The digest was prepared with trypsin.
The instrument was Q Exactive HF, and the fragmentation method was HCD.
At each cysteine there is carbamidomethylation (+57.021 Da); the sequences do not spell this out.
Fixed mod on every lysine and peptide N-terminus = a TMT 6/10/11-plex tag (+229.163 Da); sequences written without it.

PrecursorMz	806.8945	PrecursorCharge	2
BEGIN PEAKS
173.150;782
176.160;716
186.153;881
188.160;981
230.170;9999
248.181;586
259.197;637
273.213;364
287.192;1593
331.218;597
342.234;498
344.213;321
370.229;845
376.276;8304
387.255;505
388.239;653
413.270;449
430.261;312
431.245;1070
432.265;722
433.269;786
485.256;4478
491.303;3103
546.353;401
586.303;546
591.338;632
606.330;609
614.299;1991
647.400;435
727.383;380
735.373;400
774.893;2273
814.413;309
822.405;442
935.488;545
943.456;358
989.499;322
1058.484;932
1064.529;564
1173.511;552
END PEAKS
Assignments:
230.170 intact tag
259.197 a1
287.192 b1
370.229 b2-CH4SO
376.276 y1
485.256 b3-CH4SO
491.303 y2
606.330 y3
614.299 b4-CH4SO
727.383 b5-CH4SO
735.373 y4
774.893 precursor-CH4SO 2+
814.413 b6-CH4SO
822.405 y5
935.488 y6
943.456 b7-CH4SO
1058.484 b8-CH4SO
1064.529 y7
1173.511 b9-CH4SO
Ranked matches:
  GM(ox)DELSEDDK (0.99)
Chemical formula: C60[13C]8H111N13[15N]2O27S
Calculated mass: 1611.7704 Da
Mass error: +2.5 ppm
Matched intensity: 75%
Bond coverage: 8 of 9
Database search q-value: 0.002
Measured neutral mass: 1611.774 Da
Cleavage: one end was not made by the enzyme
Residues the ladder does not order: M2-D3